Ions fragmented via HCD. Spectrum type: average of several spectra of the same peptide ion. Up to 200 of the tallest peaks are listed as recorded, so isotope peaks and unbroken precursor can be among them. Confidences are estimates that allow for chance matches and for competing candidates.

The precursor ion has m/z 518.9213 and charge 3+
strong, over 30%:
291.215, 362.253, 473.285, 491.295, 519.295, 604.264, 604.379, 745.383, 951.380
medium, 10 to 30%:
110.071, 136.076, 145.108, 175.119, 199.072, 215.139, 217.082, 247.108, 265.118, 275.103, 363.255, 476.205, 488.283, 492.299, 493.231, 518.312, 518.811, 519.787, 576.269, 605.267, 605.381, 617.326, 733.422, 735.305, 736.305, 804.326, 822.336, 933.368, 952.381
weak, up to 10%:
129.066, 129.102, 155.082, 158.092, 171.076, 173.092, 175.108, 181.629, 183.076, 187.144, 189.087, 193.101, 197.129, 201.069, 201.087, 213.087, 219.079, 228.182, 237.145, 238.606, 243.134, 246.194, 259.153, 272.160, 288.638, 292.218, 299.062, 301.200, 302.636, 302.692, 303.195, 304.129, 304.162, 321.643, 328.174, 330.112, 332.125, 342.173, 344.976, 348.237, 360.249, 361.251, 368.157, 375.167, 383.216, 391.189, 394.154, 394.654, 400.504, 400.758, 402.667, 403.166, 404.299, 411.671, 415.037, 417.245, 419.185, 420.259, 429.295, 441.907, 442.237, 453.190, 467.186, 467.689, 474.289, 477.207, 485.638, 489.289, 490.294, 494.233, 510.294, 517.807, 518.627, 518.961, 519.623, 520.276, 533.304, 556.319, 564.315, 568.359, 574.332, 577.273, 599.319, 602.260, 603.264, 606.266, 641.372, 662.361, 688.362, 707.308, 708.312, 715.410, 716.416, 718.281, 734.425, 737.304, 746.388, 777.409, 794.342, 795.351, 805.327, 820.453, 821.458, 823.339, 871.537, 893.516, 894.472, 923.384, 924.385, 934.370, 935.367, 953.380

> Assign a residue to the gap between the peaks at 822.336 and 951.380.
The peaks are 129.044 apart, matching glutamate (E) with residue mass 129.043.

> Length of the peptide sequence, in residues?
11 amino acid residues.

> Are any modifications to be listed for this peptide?
Yes, it has an iTRAQ 4-plex tag on the N-terminus, carbamidomethylation on C2 and an iTRAQ 4-plex tag on K11.

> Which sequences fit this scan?
(+144.10)-NC(+57.02)GQMSEIEAK(+144.10) - secure

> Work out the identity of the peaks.
  291.215 y1
  362.253 y2
  181.629 y2(2+)
  491.295 y3
  604.379 y4
  302.692 y4(2+)
  733.422 y5
  820.453 y6
  259.153 b1
  419.185 b2
  476.205 b3
  604.264 b4
  735.305 b5
  822.336 b6
  951.380 b7
  473.285 y3-H2O
  237.145 y3-H2O(2+)
  715.410 y5-H2O
  718.281 b5-NH3
  804.326 b6-H2O
  933.368 b7-H2O
  391.189 a2
  576.269 a4
  707.308 a5
  794.342 a6
  923.384 a7
  173.092 EA-CO internal
  183.076 EA-H2O internal
  189.087 SE-CO internal
  199.072 SE-H2O internal
  201.069 MS-H2O internal
  201.087 EA internal
  215.139 EI-CO internal
  217.082 SE internal
  219.079 MS internal
  243.134 EI internal
  145.108 tag ion
  292.218 y1+i
  303.195 y4(2+)+i
  363.255 y2+i
  474.289 y3-H2O+i
  477.207 b3+i
  492.299 y3+i
  577.273 a4+i
  605.267 b4+i
  605.381 y4+i
  606.266 b4+2i
  708.312 a5+i
  716.416 y5-H2O+i
  734.425 y5+i
  736.305 b5+i
  737.304 b5+2i
  795.351 a6+i
  805.327 b6-H2O+i
  821.458 y6+i
  823.339 b6+i
  924.385 a7+i
  934.370 b7-H2O+i
  935.367 b7-H2O+2i
  952.381 b7+i
  953.380 b7+2i